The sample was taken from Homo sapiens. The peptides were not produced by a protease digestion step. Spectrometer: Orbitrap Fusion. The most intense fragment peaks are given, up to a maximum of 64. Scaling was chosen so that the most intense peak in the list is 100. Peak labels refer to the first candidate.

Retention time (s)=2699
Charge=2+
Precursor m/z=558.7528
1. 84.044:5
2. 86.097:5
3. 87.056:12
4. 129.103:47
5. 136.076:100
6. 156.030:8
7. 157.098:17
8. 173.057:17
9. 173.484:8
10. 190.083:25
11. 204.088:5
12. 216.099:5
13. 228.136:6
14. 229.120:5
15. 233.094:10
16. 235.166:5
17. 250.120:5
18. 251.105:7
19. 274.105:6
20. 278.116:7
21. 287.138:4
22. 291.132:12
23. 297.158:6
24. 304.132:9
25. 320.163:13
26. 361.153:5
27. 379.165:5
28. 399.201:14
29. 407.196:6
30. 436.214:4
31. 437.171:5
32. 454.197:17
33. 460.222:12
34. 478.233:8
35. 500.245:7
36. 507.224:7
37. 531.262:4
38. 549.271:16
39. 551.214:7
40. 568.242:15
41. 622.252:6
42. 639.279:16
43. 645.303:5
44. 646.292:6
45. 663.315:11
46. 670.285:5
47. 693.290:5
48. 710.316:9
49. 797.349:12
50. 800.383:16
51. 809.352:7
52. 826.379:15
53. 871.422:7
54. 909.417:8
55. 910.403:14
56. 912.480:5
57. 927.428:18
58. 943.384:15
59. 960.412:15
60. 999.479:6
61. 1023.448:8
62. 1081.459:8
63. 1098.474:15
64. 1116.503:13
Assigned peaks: y2 +NG = 190.083, y3 +T = 291.132, y4 +Y = 454.197, y5 +N = 568.242, y6 +A = 639.279, y7 +A = 710.316, y8 +S = 797.349, y9 +Y = 960.412, b2 +GV = 157.098, b3 +Y = 320.163, b4 +S = 407.196, b5 +A = 478.233, b6 +A = 549.271, b7 +N = 663.315, b8 +Y = 826.379, b9 +T = 927.428, y2-NH3 = 173.057, y3-NH3 = 274.105, y4-NH3 = 437.171, y5-NH3 = 551.214, y6-NH3 = 622.252, y7-NH3 = 693.290, y9-NH3 = 943.384, b5-H2O = 460.222, b6-H2O = 531.262, b7-H2O = 645.303, b7-NH3 = 646.292, b8-NH3 = 809.352, b9-H2O = 909.417, b9-NH3 = 910.403, a2 = 129.103, parent = 1116.503, int. TN = 216.099, int. YS-H2O = 233.094, int. NY-CO = 250.120, int. YS = 251.105, int. NY = 278.116, int. NYT-H2O = 361.153, int. NYT = 379.165, immonium N = 87.056, immonium Y = 136.076
Proposed peptides:
1. GVYSAANYTNG - 99%
Modified residues: none; Molecular formula: C48H69N13O18; Theoretical neutral mass: 1115.4884 Da; Explained intensity: 77%; Backbone bonds with an ion: 8 of 10; Protein match: Probable ATP-dependent RNA helicase DDX5 (DDX5, P17844); Species: Homo sapiens; Order not fixed by the main ion series: G1-V2, N10-G11
Probably co-isolated: AQSPETSVAQV [z=2] - b3 = 287.138, b8 = 800.383, b9 = 871.422, b10 = 999.479